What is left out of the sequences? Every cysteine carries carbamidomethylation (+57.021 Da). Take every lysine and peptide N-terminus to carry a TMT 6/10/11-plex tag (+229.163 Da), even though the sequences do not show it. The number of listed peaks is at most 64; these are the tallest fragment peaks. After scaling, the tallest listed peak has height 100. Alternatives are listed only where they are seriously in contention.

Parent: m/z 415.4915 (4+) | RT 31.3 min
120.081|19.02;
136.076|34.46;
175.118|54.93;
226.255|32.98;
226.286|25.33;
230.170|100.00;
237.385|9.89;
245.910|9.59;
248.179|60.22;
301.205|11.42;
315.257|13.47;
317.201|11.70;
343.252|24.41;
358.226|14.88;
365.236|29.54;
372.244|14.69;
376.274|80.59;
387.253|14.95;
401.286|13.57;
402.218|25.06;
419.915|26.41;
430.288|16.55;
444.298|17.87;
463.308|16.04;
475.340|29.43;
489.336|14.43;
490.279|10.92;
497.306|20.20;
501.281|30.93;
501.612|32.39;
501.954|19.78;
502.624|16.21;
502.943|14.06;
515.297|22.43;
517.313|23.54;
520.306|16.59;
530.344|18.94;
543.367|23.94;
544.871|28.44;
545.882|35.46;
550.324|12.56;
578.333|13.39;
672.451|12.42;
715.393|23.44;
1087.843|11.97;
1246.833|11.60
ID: LSSVVTQHDSK
Conf.: 0.99
PTMs: only the fixed ones
Formula: C66[13C]8H125N17[15N]2O23
Matched intensity: 28%
Protein: Tyrosine--tRNA ligase, cytoplasmic (YARS1, P54577)
Species: Homo sapiens
Peaks accounted for: 230.17 is tag ion, 315.26 is a1, 343.25 is b1, 376.27 is y1, 430.29 is b2, 463.31 is y2, 517.31 is b3, 578.33 is y3, 715.39 is y4

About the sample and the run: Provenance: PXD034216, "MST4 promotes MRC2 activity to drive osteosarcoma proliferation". The sample analysed here came from Homo sapiens. Experimental condition: strain: SaOS-2; material: osteosarcoma cells; tmt mix: MST4 overexpression and empty vector control, three replicates each. The digest was prepared with trypsin. Spectra from Orbitrap Fusion, fragmentation method HCD.